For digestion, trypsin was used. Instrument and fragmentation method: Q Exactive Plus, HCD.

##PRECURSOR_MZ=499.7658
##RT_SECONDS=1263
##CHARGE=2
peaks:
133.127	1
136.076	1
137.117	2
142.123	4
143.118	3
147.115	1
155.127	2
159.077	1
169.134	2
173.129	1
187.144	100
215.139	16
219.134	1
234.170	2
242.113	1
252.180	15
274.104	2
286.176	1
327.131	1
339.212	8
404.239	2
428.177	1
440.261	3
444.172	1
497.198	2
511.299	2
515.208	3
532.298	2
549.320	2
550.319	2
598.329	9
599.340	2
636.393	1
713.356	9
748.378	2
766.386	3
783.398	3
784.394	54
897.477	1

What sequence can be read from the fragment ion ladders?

In neutral form, the 2+ precursor at m/z 499.7658 has a mass of 997.517 Da.

For the y series, read from the C-terminus and start from water plus a proton (19.018):
y1 155.127: +136.109 = K(+8.01)
y2 252.180: +97.053 = P
y3 339.212: +87.032 = S
y4 440.261: +101.049 = T
y5 511.299: +71.038 = A
y6 598.329: +87.030 = S
y7 713.356: +115.027 = D
y8 784.394: +71.038 = A
y9 897.477: +113.083 = L/I
The last y ion falls 101.05 short of MH+, which corresponds to T

Reading the b ions from the N-terminus, with a proton (1.007) as the start:
b2 215.139: +214.132 = possibly L/I + T (order not shown)
b3 286.176: +71.037 = A

The peptide assignment is TIADSATSPK(+8.01), for which the calculated mass is 997.517 Da. Telling L from I takes more than these masses.

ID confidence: 99%
Peak assignments: 187.144 a_2, 784.394 y_8, 215.139 b_2, 252.180 y_2, 713.356 y_7, 598.329 y_6, 339.212 y_3, 440.261 y_4, 766.386 y_8-H2O, 511.299 y_5, 234.170 y_2-H2O, 137.117 y_1-H2O, 155.127 y_1, 274.104 int ADS, 897.477 y_9, 286.176 b_3, 159.077 int SA